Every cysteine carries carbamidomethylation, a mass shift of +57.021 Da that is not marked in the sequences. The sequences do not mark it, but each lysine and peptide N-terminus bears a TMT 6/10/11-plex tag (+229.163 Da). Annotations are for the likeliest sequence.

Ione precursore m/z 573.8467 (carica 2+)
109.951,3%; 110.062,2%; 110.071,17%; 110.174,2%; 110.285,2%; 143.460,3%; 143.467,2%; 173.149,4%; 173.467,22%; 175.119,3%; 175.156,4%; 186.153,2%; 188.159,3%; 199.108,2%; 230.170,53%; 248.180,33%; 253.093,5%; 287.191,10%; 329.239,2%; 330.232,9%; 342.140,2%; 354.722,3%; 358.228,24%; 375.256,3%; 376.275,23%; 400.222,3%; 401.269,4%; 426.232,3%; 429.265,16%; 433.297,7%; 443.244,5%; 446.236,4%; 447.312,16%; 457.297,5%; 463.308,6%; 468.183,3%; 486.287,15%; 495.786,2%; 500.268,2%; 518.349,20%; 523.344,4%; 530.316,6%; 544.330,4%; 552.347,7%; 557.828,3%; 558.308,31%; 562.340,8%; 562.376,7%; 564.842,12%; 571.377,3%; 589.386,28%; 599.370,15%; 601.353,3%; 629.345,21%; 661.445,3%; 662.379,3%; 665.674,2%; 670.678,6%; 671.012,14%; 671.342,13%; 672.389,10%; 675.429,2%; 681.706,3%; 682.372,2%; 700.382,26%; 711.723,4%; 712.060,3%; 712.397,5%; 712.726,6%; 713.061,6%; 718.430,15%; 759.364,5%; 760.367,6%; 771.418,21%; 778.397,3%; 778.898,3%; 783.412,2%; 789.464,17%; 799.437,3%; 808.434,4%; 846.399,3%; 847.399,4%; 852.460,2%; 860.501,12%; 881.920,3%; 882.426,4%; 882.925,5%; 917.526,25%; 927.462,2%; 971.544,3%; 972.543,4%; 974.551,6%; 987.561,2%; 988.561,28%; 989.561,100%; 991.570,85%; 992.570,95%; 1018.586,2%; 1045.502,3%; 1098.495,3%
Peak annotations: 376.275 is y1 +K, 447.312 is y2 +A, 518.349 is y3 +A, 589.386 is y4 +A, 718.430 is y5 +E, 789.464 is y6 +A, 860.501 is y7 +A, 287.191 is b1 +G, 358.228 is b2 +A, 429.265 is b3 +A, 558.308 is b4 +E, 629.345 is b5 +A, 700.382 is b6 +A, 771.418 is b7 +A, 571.377 is y4-H2O, 682.372 is b6-H2O, 330.232 is a2, 401.269 is a3, 530.316 is a4, 601.353 is a5, 672.389 is a6, 564.842 is precursor-H2O++, 230.170 is whole tag
Sequences that fit:
* GAAEAAAK (0.99)
Chemical formula: C44[13C]8H89N11[15N]2O15
Mass error: -1.9 ppm
Bonds covered: 7 of 7
Measured neutral mass: 1145.679 Da
Residues the ladder does not order: none

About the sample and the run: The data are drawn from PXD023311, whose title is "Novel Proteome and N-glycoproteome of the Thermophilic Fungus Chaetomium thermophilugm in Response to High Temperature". In terms of species, the sample is from Thermochaetoides thermophila. Sample details: strain: CGMCC 3.17990; material: mycelium; medium: CCM medium; time: 3 days growth; temperature: 30, 50 and 55 °C mixed in one TMT set; fraction: 13. Cleavage enzyme: trypsin. The measurements used Q Exactive Plus as the mass spectrometer and HCD for fragmentation.